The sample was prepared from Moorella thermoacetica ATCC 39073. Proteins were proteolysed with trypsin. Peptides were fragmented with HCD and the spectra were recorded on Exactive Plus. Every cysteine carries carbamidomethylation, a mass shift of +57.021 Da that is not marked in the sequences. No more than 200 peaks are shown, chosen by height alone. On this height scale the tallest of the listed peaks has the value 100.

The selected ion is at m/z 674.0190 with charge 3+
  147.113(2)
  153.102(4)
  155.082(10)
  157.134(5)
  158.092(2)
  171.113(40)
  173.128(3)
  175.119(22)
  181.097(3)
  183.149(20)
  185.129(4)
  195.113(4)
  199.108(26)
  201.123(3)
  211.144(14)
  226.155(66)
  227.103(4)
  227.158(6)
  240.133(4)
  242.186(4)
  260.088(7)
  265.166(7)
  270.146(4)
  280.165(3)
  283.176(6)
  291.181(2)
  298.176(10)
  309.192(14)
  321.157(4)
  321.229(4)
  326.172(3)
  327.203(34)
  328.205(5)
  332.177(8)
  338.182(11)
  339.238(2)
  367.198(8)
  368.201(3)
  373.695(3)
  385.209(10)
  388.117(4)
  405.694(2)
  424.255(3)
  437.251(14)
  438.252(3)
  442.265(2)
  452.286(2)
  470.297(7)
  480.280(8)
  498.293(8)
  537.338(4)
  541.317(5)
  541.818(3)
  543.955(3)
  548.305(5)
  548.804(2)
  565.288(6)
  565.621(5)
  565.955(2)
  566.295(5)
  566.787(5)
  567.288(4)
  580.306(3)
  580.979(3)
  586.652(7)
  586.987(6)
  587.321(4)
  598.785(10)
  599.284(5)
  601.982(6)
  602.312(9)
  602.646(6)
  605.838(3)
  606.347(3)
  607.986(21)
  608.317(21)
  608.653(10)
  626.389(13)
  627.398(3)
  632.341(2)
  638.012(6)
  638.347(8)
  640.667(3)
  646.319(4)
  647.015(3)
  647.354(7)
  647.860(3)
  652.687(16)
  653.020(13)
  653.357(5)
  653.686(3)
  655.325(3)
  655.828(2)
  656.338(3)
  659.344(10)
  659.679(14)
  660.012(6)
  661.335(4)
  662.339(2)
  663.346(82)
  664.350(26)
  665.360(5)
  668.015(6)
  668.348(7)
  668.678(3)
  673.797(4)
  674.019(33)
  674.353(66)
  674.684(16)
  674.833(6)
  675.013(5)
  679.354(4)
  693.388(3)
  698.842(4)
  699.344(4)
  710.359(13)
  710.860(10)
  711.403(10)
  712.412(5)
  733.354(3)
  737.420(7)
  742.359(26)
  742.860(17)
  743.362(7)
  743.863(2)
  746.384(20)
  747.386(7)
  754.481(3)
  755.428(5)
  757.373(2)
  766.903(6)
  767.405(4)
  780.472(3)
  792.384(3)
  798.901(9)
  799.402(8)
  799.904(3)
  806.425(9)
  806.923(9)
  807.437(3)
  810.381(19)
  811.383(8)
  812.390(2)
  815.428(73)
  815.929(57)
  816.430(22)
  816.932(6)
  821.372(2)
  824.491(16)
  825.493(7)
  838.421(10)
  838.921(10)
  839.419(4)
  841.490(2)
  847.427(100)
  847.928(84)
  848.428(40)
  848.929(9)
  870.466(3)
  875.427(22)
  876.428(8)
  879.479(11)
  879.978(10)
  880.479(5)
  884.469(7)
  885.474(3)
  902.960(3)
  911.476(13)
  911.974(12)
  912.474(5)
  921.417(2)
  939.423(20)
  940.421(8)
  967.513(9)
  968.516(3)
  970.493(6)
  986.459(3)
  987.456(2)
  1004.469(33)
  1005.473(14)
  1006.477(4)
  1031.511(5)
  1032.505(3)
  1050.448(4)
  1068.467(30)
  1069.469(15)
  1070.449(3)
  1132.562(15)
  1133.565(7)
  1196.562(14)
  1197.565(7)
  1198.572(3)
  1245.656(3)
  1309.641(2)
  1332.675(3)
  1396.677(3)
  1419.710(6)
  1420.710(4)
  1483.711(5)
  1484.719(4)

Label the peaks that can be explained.
| m/z | ion |
|---|---|
| 158.092 | y1-NH3 |
| 171.113 | a2 |
| 173.128 | int. IS-CO |
| 175.119 | y1 |
| 181.097 | b2-H2O |
| 183.149 | int. PI-CO |
| 199.108 | b2 |
| 201.123 | int. IS |
| 211.144 | int. PI |
| 226.155 | int. PK |
| 227.103 | int. PE |
| 227.158 | int. PK isotope |
| 242.186 | int. LK |
| 280.165 | int. PIS-H2O |
| 298.176 | int. PIS |
| 309.192 | b3-H2O |
| 321.157 | y2-NH3 |
| 326.172 | int. PEV |
| 327.203 | b3 |
| 328.205 | b3 isotope |
| 332.177 | y5²⁺ |
| 338.182 | y2 |
| 339.238 | int. KPI |
| 373.695 | y6-CH4SO²⁺ |
| 385.209 | int. PISS |
| 405.694 | y6²⁺ |
| 424.255 | b4 |
| 437.251 | y3 |
| 438.252 | y3 isotope |
| 498.293 | int. PISSL |
| 537.338 | b5 |
| 541.317 | b10²⁺ |
| 541.818 | b10²⁺ isotope |
| 565.288 | y14³⁺ |
| 565.621 | y14³⁺ isotope |
| 565.955 | y14³⁺ 2nd isotope |
| 566.787 | y9-CH4SO²⁺ |
| 567.288 | y9-CH4SO²⁺ isotope |
| 598.785 | y9²⁺ |
| 599.284 | y9²⁺ isotope |
| 605.838 | b11²⁺ |
| 607.986 | y15³⁺ |
| 608.317 | y15³⁺ isotope |
| 608.653 | y15³⁺ 2nd isotope |
| 626.389 | int. PISSLK |
| 627.398 | int. PISSLK isotope |
| 646.319 | y5-NH3 |
| 652.687 | prec-CH4SO³⁺ |
| 653.020 | prec-CH4SO³⁺ isotope |
| 653.357 | prec-CH4SO³⁺ 2nd isotope |
| 653.686 | prec-CH4SO³⁺ 3rd isotope |
| 655.325 | y10²⁺ |
| 655.828 | y10²⁺ isotope |
| 663.346 | y5 |
| 664.350 | y5 isotope |
| 665.360 | y5 2nd isotope |
| 668.015 | prec-H2O³⁺ |
| 668.348 | prec-H2O³⁺ isotope |
| 668.678 | prec-H2O³⁺ 2nd isotope |
| 674.019 | prec³⁺ |
| 674.353 | prec³⁺ isotope |
| 674.684 | prec³⁺ 2nd isotope |
| 675.013 | prec³⁺ 3rd isotope |
| 679.354 | b12²⁺ |
| 693.388 | b7-H2O |
| 698.842 | y11²⁺ |
| 699.344 | y11²⁺ isotope |
| 710.359 | y12-CH4SO²⁺ |
| 710.860 | y12-CH4SO²⁺ isotope |
| 711.403 | b7 |
| 712.412 | b7 isotope |
| 733.354 | y12-H2O²⁺ |
| 742.359 | y12²⁺ |
| 742.860 | y12²⁺ isotope |
| 743.362 | y12²⁺ 2nd isotope |
| 743.863 | y12²⁺ 3rd isotope |
| 746.384 | y6-CH4SO |
| 747.386 | y6-CH4SO isotope |
| 766.903 | y13-CH4SO²⁺ |
| 767.405 | y13-CH4SO²⁺ isotope |
| 798.901 | y13²⁺ |
| 799.402 | y13²⁺ isotope |
| 799.904 | y13²⁺ 2nd isotope |
| 810.381 | y6 |
| 811.383 | y6 isotope |
| 812.390 | y6 2nd isotope |
| 815.428 | y14-CH4SO²⁺ |
| 815.929 | y14-CH4SO²⁺ isotope |
| 816.430 | y14-CH4SO²⁺ 2nd isotope |
| 816.932 | y14-CH4SO²⁺ 3rd isotope |
| 824.491 | b8 |
| 825.493 | b8 isotope |
| 838.421 | y14-H2O²⁺ |
| 838.921 | y14-H2O²⁺ isotope |
| 839.419 | y14-H2O²⁺ 2nd isotope |
| 847.427 | y14²⁺ |
| 847.928 | y14²⁺ isotope |
| 848.428 | y14²⁺ 2nd isotope |
| 848.929 | y14²⁺ 3rd isotope |
| 875.427 | y7-CH4SO |
| 876.428 | y7-CH4SO isotope |
| 879.479 | y15-CH4SO²⁺ |
| 879.978 | y15-CH4SO²⁺ isotope |
| 880.479 | y15-CH4SO²⁺ 2nd isotope |
| 902.960 | y15-NH3²⁺ |
| 911.476 | y15²⁺ |
| 911.974 | y15²⁺ isotope |
| 912.474 | y15²⁺ 2nd isotope |
| 921.417 | y7-H2O |
| 939.423 | y7 |
| 940.421 | y7 isotope |
| 1004.469 | y8-CH4SO |
| 1005.473 | y8-CH4SO isotope |
| 1006.477 | y8-CH4SO 2nd isotope |
| 1050.448 | y8-H2O |
| 1068.467 | y8 |
| 1069.469 | y8 isotope |
| 1132.562 | y9-CH4SO |
| 1133.565 | y9-CH4SO isotope |
| 1196.562 | y9 |
| 1197.565 | y9 isotope |
| 1198.572 | y9 2nd isotope |
| 1309.641 | y10 |
| 1332.675 | y11-CH4SO |
| 1396.677 | y11 |
| 1419.710 | y12-CH4SO |
| 1420.710 | y12-CH4SO isotope |
| 1483.711 | y12 |
| 1484.719 | y12 isotope |

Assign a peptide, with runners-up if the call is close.
TPKPISSLKEEM[+15.9949]PEVYR
Reliability: 0.99